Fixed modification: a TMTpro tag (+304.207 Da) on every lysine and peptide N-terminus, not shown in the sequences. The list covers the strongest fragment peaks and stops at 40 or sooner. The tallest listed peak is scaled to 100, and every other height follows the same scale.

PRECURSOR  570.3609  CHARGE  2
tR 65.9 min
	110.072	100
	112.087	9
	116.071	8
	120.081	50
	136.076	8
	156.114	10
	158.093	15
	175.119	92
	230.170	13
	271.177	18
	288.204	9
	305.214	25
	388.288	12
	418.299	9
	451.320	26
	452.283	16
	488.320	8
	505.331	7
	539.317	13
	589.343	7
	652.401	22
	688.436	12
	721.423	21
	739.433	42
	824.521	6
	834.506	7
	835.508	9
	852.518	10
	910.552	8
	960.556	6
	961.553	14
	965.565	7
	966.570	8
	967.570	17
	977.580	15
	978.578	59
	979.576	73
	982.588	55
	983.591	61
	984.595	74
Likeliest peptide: FSLSILR (0.99)
Modifications: only the fixed ones | Molecular formula: C47[13C]7H91N11[15N]2O13 | Cleavages seen: 6 of 6 | Protein: Cytochrome P450 2E1 (Cyp2e1, Q05421)
Annotated peaks: 112.087 imm(R-NH3), 120.081 imm(F), 158.093 y1-NH3, 175.119 y1, 271.177 y2-NH3, 288.204 y2, 305.214 cleaved tag, 452.283 b1, 488.320 y4, 539.317 b2, 652.401 b3, 688.436 y6, 721.423 b4-H2O, 739.433 b4, 824.521 a5, 834.506 b5-H2O, 852.518 b5

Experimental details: organism=Mus musculus. Sample conditions: run type: fraction series; material: liver; fraction: 15. The proteins had been digested by trypsin. Run on Orbitrap Exploris 480, fragmented with HCD.